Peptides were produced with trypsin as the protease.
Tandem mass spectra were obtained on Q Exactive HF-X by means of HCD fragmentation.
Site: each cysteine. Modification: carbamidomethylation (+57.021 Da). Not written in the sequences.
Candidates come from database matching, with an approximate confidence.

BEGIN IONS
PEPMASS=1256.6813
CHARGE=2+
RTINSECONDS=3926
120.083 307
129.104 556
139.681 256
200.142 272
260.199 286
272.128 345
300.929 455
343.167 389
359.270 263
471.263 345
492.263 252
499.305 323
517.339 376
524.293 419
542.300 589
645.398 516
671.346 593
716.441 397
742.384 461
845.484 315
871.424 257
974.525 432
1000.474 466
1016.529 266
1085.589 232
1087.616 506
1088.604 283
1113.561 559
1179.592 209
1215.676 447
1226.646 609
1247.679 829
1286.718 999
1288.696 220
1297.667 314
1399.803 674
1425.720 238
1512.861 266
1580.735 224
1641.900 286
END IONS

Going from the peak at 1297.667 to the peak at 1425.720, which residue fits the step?
The interval measures 128.053 and matches glutamine (Q), residue mass 128.059.

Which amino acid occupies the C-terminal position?
It is lysine (K).

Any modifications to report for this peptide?
Modifications to report: none.

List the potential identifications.
  EAAAKAEAEEILAQLEEAGASAVIK (very high)

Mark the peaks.
129.10 y1-H2O, 200.14 internal-AK, 260.20 y2, 272.13 b3, 343.17 b4, 359.27 y3, 471.26 b5, 517.34 y5, 524.29 b6-H2O, 542.30 b6, 645.40 y7, 671.35 b7, 716.44 y8, 742.38 b8, 845.48 y9, 871.42 b9, 974.53 y10, 1000.47 b10, 1085.59 y21^2, 1087.62 y11, 1113.56 b11, 1215.68 y12, 1226.65 b12, 1247.68 precursor-H2O^2, 1286.72 y13, 1297.67 b13, 1399.80 y14, 1425.72 b14, 1512.86 y15, 1641.90 y16

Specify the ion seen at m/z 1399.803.
The ion y14 accounts for m/z 1399.803: the last 14 residues (LAQLEEAGASAVIK), charge 1+.

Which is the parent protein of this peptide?
Large ribosomal subunit protein bL12 (rplL, A0A1D2L462, Brochothrix thermosphacta), residues 96 to 120.